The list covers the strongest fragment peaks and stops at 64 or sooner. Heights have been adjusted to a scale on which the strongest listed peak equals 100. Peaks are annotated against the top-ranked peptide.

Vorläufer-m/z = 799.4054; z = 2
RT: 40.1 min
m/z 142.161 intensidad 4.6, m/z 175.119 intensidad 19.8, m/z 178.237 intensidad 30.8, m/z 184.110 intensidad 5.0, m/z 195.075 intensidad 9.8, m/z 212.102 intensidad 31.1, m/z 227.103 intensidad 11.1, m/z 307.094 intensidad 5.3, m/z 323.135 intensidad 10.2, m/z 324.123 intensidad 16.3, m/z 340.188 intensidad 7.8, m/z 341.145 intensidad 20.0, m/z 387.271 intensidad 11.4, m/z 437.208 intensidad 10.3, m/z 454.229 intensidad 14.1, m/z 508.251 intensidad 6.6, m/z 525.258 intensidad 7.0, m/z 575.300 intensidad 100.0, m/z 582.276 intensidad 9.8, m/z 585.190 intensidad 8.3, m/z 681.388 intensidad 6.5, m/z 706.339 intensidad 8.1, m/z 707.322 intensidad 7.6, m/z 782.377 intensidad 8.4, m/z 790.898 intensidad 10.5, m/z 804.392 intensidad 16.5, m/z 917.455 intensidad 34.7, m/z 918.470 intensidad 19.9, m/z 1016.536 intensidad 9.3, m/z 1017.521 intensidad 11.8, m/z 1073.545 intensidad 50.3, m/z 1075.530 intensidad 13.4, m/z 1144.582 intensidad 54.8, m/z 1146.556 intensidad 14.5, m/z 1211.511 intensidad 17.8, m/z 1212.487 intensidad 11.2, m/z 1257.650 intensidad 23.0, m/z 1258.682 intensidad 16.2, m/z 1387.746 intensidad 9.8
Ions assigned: 175.119 = y1 | 575.300 = y5 | 917.455 = y8 | 1016.536 = y9 | 1073.545 = y10 | 1144.582 = y11 | 1257.650 = y12 | 212.102 = b2 | 341.145 = b3 | 454.229 = b4 | 525.258 = b5 | 195.075 = b2-NH3 | 323.135 = b3-H2O | 324.123 = b3-NH3 | 437.208 = b4-NH3 | 184.110 = a2 | 790.898 = p-NH3(2+) | 227.103 = internal-PE | 340.188 = internal-PEL
Sequence: NPELAGVLNDPATMR
Est. probability: 0.99
Modified residues: none | Formula: C67H112N20O23S | Share of listed intensity explained: 65% | Cleavages seen: 8 of 14 | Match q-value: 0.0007 | Source protein: Uncharacterized protein (I4F81_001853, A0ACC3BNC6) | Protein positions: 236-250 | Order taken from the database: N1-P2, L8-D10, P11-M14

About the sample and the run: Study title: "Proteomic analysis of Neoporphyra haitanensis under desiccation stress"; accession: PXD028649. The sample was prepared from Pyropia haitanensis. Experimental condition: material: thalli; treatment: desiccation to 5% relative water content. The protease used was trypsin. Note that the data were acquired on Orbitrap Fusion Lumos with HCD fragmentation.